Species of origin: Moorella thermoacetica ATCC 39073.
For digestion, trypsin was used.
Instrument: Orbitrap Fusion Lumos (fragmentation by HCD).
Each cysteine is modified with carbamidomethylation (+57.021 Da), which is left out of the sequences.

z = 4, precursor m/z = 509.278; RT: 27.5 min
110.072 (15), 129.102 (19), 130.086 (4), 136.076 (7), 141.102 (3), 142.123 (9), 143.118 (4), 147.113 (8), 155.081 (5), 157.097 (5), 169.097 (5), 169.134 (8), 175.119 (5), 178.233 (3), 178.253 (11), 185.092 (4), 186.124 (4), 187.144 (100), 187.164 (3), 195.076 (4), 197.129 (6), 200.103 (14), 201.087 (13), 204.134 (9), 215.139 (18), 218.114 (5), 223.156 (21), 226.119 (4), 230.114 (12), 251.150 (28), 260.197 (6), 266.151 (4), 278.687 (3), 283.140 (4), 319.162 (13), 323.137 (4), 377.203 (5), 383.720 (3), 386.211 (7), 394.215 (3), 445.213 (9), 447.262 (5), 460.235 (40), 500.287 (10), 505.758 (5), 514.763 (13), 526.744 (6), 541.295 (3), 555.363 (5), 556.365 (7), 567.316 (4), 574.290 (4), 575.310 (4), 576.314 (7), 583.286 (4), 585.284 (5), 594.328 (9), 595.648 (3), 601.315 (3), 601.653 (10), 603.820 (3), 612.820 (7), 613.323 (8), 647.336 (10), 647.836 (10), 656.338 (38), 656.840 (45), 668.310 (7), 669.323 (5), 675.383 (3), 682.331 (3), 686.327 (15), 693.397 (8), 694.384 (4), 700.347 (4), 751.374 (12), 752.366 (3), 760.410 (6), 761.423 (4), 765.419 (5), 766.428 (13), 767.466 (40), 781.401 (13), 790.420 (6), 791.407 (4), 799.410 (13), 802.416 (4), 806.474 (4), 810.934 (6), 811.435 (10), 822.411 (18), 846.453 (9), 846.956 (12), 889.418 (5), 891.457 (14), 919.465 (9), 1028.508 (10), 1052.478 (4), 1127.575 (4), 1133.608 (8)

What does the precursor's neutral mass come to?
2033.083 Da, the result of (m/z minus 1.00728) times 4.

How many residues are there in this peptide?
The peptide is 19 residues long.

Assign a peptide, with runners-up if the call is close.
1. ITQATSGNKPTEIVFKDGK | 99%

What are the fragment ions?
129.102 = y1-H2O, 130.086 = y1-NH3, 147.113 = y1, 186.124 = y2-H2O, 187.144 = a2, 197.129 = b2-H2O, 204.134 = y2, 215.139 = b2, 319.162 = y3, 447.262 = y4, 567.316 = y10^2, 576.314 = y5-H2O, 585.284 = b6-NH3, 594.328 = y5, 675.383 = y6-H2O, 693.397 = y6, 760.410 = y14^2, 802.416 = y15-NH3^2, 806.474 = y7, 810.934 = y15^2, 811.435 = y15^2 M+1, 846.453 = y16^2, 846.956 = y16^2 M+1

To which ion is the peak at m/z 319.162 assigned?
The ion at m/z 319.162 is y3, corresponding to the last 3 residues (DGK), charge 1+.